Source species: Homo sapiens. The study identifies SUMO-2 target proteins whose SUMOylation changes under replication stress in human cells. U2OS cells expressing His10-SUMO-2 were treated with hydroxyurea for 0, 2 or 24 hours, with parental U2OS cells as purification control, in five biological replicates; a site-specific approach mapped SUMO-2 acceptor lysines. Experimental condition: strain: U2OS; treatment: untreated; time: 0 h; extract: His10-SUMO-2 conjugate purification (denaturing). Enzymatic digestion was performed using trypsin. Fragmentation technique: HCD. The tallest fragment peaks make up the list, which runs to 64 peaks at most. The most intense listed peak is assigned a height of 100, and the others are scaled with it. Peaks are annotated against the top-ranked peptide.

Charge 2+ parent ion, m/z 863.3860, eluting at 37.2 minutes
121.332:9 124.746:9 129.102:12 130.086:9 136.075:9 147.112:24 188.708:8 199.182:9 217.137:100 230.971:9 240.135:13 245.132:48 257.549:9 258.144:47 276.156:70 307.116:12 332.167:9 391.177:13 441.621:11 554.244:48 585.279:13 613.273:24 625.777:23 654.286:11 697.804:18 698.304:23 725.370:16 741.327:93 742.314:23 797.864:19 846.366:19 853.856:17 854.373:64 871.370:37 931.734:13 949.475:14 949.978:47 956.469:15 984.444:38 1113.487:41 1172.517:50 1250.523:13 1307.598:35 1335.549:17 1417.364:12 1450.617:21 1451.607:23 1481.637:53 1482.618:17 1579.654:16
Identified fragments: a2 at 217.14; y13++ at 741.33; y2 at 276.16; parent-H2O++ at 854.37; y13 at 1481.64; b11 at 1172.52; b2 at 245.13; y4 at 554.24; y2-H2O at 258.14; y9 at 1113.49; y8 at 984.44; y7 at 871.37; y11 at 1307.60; b6 at 613.27; y1 at 147.11; b7 at 742.31; y12++ 13C at 698.30; y10++ at 625.78; b13 at 1450.62; y14++ at 797.86; y12++ at 697.80; b14 at 1579.65; b9 at 956.47; a6 at 585.28; y3 at 391.18; y1-H2O at 129.10; y11++ at 654.29; b3 at 332.17; y1-NH3 at 130.09; imm Y at 136.08
Suggested sequence: MISSGHELTTDYDEK (confidence 99%)
Molecular formula: C72H112N18O29S | Calculated monoisotopic mass: 1724.7563 Da | Intensity explained: 77% | Bonds covered: 13 of 14